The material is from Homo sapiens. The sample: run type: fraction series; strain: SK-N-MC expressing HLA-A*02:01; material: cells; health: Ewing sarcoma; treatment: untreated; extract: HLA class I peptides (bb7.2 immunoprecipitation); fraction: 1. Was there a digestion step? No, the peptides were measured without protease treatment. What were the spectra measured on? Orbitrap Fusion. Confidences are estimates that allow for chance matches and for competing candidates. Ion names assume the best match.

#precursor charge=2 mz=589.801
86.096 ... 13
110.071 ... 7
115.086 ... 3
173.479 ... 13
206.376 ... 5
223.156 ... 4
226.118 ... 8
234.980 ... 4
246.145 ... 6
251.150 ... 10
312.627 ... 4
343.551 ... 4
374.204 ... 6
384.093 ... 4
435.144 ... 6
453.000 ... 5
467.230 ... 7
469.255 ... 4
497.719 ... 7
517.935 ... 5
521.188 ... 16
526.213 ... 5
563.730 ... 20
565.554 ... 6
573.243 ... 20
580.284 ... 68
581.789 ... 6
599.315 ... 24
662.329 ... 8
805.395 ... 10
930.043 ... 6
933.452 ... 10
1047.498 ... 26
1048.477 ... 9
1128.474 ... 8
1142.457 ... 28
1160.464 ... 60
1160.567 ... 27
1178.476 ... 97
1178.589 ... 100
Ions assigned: 86.096 -> immonium L/I; 110.071 -> immonium H; 223.156 -> a(2)+; 246.145 -> y(2)+; 251.150 -> b(2)+; 374.204 -> y(3)+; 467.230 -> b(9)++; 580.284 -> b(6)+; 599.315 -> y(5)+; 805.395 -> b(8)+; 933.452 -> b(9)+; 1047.498 -> b(10)+; 1178.589 -> p+
Putative peptide: HLGSGQPQQNL - 0.99
Mods: none | Molecular formula: C49H79N17O17 | Bond coverage: 5 of 10 | Protein's organism: Homo sapiens